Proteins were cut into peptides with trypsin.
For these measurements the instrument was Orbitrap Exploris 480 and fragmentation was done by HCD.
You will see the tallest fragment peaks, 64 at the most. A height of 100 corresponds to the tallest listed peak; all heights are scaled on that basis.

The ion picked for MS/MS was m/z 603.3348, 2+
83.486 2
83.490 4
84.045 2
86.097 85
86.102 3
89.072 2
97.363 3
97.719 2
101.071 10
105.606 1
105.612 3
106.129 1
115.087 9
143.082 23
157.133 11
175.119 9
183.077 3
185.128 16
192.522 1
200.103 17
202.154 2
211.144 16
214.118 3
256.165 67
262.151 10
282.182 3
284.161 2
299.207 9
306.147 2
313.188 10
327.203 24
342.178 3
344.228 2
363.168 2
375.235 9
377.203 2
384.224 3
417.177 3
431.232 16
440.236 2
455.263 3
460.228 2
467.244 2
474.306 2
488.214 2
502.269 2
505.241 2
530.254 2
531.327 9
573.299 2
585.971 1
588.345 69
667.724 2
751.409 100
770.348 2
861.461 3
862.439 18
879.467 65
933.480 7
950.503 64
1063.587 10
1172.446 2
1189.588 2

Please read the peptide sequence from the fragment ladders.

The precursor at m/z 603.3348, charge 2+, has a neutral mass of 1204.655 Da.

y series, read from the C-terminus, beginning at water plus a proton (19.018):
y1 175.119: +156.101 = R
y2 262.151: +87.032 = S
y3 375.235: +113.084 = L/I
y4 474.306: +99.071 = V
y5 531.327: +57.021 = G
y6 588.345: +57.018 = G
y7 751.409: +163.064 = Y
y8 879.467: +128.058 = Q
y9 950.503: +71.036 = A
y10 1063.587: +113.084 = L/I
Beyond the last y ion, up to the whole peptide (MH+): 142.08 = possibly A + A

b ladder (N-terminus first), start = proton (1.007):
b2 143.082: +142.075 = possibly A + A
b3 256.165: +113.083 = L/I
b4 327.203: +71.038 = A
b5 455.263: +128.060 = Q

These singly charged ions give only part of the sequence: [142.075 Da]LAQYGGVLSR. Mass does not tell L from I, so L stands for either.

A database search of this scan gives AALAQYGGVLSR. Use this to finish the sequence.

142.075: AA, 142.074 by calculation
The whole peptide comes to 1204.656 Da, against 1204.655 measured.

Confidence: almost certain, 99%
Identified fragments:
* 175.12 = y1
* 262.15 = y2
* 375.24 = y3
* 474.31 = y4
* 531.33 = y5
* 588.35 = y6
* 751.41 = y7
* 879.47 = y8
* 440.24 = y8++
* 950.50 = y9
* 1063.59 = y10
* 143.08 = b2
* 256.17 = b3
* 327.20 = b4
* 455.26 = b5
* 861.46 = y8-H2O
* 862.44 = y8-NH3
* 431.23 = y8-H2O++
* 933.48 = y9-NH3
* 467.24 = y9-NH3++
* 115.09 = a2
* 299.21 = a4
* 157.13 = int AL-CO
* 185.13 = int AL
* 200.10 = int AQ
* 214.12 = int GGV
* 313.19 = int LAQ
* 363.17 = int AQY
* 384.22 = int ALAQ
* 84.05 = immonium Q-NH3
* 86.10 = immonium L/I
* 101.07 = immonium Q